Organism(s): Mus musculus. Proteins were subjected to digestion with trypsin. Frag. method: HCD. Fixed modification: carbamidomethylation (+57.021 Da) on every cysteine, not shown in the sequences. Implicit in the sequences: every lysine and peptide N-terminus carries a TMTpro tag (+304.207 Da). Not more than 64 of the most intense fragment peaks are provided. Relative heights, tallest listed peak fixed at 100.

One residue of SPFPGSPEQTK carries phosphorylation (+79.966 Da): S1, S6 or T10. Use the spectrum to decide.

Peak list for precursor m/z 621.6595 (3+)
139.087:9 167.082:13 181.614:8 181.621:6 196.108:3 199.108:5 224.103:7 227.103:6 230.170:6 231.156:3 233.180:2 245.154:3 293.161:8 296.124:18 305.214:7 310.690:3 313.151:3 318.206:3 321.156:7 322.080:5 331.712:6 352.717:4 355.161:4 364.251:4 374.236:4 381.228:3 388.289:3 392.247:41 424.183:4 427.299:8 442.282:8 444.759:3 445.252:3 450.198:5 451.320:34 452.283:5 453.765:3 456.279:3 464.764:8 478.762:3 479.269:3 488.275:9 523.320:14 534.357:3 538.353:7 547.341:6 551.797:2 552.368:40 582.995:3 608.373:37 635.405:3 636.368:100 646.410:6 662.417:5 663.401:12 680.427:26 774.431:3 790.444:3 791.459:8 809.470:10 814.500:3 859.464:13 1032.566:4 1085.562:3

The evidence from y2 at 552.368, y3 at 680.427 and y4 at 809.470 fits S6 and not T10. Supporting ion data: b1 at 392.247, b3 at 636.368 and b5 at 790.444. Fit: S6, not S1. The modified site is S6, giving SPFPGS[+79.9663]PEQTK.

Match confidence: very strong, 99%
Fragment assignments: 636.37 -> b3 | 392.25 -> b1 | 552.37 -> y2 | 608.37 -> a3 | 451.32 -> y1 | 680.43 -> y3 | 859.46 -> b6-H3PO4 | 663.40 -> y3-NH3 | 809.47 -> y4 | 488.28 -> y6-H3PO4^2 | 791.46 -> y4-H2O | 305.21 -> tag ion | 331.71 -> y3-H2O^2 | 227.10 -> int. PE | 199.11 -> int. PE-CO | 322.08 -> int. PGS[+79.9663] | 662.42 -> y3-H2O | 355.16 -> int. PEQ | 364.25 -> a1 | 1032.57 -> y7-H3PO4 | 453.77 -> y5^2 | 445.25 -> y5-NH3^2 | 444.76 -> y5-H2O^2 | 790.44 -> b5 | 534.36 -> y2-H2O | 1085.56 -> b8-H3PO4